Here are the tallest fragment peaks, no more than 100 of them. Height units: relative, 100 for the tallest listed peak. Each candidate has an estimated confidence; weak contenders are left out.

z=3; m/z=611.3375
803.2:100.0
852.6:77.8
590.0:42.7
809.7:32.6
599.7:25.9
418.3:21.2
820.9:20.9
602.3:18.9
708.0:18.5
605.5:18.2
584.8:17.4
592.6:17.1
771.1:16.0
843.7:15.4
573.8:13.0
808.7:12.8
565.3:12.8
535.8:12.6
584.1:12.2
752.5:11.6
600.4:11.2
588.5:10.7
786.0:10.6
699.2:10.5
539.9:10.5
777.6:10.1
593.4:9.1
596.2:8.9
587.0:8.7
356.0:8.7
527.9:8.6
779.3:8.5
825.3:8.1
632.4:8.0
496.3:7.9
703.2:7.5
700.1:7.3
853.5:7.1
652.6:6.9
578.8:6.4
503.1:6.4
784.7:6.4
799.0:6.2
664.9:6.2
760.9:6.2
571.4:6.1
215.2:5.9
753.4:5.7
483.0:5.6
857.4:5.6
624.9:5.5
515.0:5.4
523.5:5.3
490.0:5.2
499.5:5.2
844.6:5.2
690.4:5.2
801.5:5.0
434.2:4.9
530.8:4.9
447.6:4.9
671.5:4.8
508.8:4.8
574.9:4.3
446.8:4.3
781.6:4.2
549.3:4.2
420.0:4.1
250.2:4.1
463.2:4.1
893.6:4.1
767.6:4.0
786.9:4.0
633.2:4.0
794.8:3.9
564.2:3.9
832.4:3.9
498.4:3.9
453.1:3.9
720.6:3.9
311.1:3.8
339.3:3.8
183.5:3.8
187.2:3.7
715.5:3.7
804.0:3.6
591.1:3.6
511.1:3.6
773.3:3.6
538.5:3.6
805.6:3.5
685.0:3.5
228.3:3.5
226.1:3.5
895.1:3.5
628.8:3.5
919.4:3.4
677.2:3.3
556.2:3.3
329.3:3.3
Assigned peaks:
ion	m/z
b2+	228.3
b3+	329.3
y4+	418.3
y15+++	535.8
precursor-H2O+++	605.5
y6+	632.4
y6+ isotope	633.2
b13++	708.0
y14++	752.5
y7+	779.3
y15++	803.2
b16++ or y16-H2O++	843.7
y16++	852.6
Suggested sequence: KVTVRPGESVM[Oxidation]VN[Deamidated]ISAK (near certain)
Chemical formula: C78H138N22O26S; Calculated mass: 1830.9873 Da; Error: +1.8 ppm; Explained intensity: 32%; Bond coverage: 6 of 16; From protein: IgGFc-binding protein (FCGBP, Q9Y6R7); Position in protein: 79-95; Organism: Homo sapiens; Neutral mass: 1830.991 Da; Order taken from the database: V4-V10, V12-N13, I14-K17

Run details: Sample: Homo sapiens. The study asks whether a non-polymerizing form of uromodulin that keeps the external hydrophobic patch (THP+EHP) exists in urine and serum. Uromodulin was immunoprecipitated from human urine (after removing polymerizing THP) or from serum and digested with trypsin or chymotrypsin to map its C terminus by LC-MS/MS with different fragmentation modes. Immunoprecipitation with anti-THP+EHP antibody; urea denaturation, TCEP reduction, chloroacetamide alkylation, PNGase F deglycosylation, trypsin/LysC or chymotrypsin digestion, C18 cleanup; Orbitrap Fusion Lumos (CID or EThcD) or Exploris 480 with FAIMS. Recorded for this sample: method: Orbitrap Fusion Lumos, trypsin digest, CID. For digestion, trypsin was used. Spectra were acquired by CID fragmentation. Fragment masses are of low resolution, good to about 0.5 m/z.